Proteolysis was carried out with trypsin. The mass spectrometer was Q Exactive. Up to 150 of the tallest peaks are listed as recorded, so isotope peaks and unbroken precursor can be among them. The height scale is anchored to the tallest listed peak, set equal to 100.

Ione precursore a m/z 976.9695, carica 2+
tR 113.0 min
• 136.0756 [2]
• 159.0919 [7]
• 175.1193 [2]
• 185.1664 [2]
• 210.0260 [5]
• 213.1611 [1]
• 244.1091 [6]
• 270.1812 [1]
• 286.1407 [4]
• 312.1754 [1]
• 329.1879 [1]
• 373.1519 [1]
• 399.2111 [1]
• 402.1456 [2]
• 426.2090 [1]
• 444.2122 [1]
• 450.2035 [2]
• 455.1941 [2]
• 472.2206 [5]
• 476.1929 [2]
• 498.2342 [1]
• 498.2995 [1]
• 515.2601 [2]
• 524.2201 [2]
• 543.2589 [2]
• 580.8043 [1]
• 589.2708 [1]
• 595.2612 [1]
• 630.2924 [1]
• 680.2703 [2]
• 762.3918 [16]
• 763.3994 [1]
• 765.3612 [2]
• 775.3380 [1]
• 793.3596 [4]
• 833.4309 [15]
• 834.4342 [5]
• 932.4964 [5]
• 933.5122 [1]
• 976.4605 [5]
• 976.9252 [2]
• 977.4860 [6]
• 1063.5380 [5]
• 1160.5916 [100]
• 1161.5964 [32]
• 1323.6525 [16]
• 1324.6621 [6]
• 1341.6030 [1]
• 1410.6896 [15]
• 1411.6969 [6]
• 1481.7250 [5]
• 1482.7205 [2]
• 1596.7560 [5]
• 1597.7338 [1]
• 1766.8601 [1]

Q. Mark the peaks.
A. 175.12 (y1+ +R) | 762.39 (y7+) | 833.43 (y8+ +A) | 932.50 (y9+ +V) | 1063.54 (y10+ +M) | 1160.59 (y11+ +P) | 580.80 (y11++) | 1323.65 (y12+ +Y) | 1410.69 (y13+ +S) | 1481.73 (y14+ +A) | 1596.76 (y15+ +D) | 1766.86 (y17+ +GL) | 244.11 (b2+ +WG) | 472.22 (b4+ +LD) | 543.26 (b5+ +A) | 630.29 (b6+ +S) | 793.36 (b7+ +Y) | 775.34 (b7-H2O+) | 515.26 (a5+) | 765.36 (a7+) | 286.14 (internal GLD) | 136.08 (immonium Y) | 159.09 (immonium W) | 763.40 (y7+ isotope) | 834.43 (y8+ isotope) | 1161.60 (y11+ isotope) | 1324.66 (y12+ isotope) | 1411.70 (y13+ isotope) | 1482.72 (y14+ isotope)

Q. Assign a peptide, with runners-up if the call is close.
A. {"WGLDASYPMVAPNYAAAR": "99%"}

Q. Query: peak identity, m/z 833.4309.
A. The peak at m/z 833.4309 is the ion y8+, which here means the last 8 residues (APNYAAAR), charge 1+.

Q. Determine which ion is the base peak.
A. Peak m/z 1160.5916 -> y11+: the last 11 residues (PMVAPNYAAAR), charge 1+.

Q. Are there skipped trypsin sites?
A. No.

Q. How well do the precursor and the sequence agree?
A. The calculated m/z is 976.9698, so the error is -0.3 ppm.